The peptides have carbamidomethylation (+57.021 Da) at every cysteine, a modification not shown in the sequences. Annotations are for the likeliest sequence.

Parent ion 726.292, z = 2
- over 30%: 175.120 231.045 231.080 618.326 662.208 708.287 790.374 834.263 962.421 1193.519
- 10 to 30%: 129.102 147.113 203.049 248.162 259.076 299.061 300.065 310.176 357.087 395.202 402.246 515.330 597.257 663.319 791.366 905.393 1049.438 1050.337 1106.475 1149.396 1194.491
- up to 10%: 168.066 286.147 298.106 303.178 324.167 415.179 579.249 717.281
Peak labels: -
Leading candidate: no peptide assigned

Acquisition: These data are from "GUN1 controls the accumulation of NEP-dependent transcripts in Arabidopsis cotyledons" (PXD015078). The analysed material came from Arabidopsis thaliana. Recorded for this sample: strain: Col-0; genotype: wild type; material: seedlings (cotyledons); treatment: lincomycin; time: 6 days after sowing; extract: soluble protein fraction. Enzymatic digestion was performed using trypsin. The measurements were made on Q Exactive.